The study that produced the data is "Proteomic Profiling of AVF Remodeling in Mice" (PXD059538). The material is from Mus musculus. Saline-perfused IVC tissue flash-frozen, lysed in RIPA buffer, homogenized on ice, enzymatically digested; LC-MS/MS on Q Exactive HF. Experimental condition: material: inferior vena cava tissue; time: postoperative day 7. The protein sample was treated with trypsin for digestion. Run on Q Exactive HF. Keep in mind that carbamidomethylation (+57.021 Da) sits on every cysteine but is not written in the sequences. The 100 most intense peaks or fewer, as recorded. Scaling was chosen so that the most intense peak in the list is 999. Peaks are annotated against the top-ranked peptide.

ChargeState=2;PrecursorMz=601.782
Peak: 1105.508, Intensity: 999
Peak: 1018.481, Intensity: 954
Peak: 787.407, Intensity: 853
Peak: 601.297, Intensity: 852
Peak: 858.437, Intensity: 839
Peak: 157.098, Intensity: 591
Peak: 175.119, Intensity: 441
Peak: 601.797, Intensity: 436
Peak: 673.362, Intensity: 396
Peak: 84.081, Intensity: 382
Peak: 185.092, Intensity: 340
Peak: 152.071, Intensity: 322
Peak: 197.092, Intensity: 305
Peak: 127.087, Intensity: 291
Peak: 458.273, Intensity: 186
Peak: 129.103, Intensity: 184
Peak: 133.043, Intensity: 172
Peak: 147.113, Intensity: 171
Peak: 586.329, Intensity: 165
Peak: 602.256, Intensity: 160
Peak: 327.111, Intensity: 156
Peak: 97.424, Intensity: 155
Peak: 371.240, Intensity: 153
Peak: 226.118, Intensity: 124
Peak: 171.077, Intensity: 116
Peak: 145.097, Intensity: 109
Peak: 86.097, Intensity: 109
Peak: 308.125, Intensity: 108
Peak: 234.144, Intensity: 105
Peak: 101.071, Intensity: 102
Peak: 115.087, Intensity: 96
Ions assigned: imm. Q = 101.071, imm. C(cam) = 133.043, a2 = 157.098, y1 = 175.119, b2 = 185.092, b3-H2O = 327.111, y3 = 371.240, y4 = 458.273, y5 = 586.329, y6 = 673.362, y7 = 787.407, y8 = 858.437, y9 = 1018.481, y10 = 1105.508
Peptide call: PSCANSQSPVR
Confidence: 0.99
Alternative assignments: none found
Molecular formula: C47H79N17O18S; Calculated monoisotopic mass: 1201.5510 Da; Share of listed intensity explained: 61%; Cleavages seen: 9 of 10; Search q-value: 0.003; Source protein: von Willebrand factor (Vwf, Q8CIZ8); Stretches of unproven order: P9-V10